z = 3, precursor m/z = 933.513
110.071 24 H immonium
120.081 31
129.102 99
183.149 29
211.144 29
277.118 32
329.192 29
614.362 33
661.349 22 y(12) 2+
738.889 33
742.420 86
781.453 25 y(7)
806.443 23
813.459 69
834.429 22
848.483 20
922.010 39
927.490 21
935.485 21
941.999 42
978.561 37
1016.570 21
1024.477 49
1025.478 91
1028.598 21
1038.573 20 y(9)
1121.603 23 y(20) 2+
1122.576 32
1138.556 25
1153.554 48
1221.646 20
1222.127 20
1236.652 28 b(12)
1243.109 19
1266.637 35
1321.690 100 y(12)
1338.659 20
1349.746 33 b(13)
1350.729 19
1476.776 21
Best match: VSIGSLHLDSLNLKPGEWAPIRPDAL, 90%
Monoisotopic mass: 2797.5127 Da | Bonds covered: 6 of 25 | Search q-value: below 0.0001 | From protein: Pseudouridine synthase (Amuc_1442, B2UKZ1) | Position in protein: 205-230 | Observed mass: 2797.517 Da | Order taken from the database: V1-L6, H7-N12, P15-E17, W18-A19, P20-L26

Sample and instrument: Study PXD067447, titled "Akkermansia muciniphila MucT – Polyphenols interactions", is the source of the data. Sample origin: Akkermansia muciniphila ATCC BAA-835. Experimental condition: strain: MucT (ATCC BAA-835); material: cells; medium: basal medium; treatment: vehicle control; time: 12 h. Proteins were proteolysed with trypsin. For these measurements the instrument was Orbitrap Exploris 480 and fragmentation was done by HCD.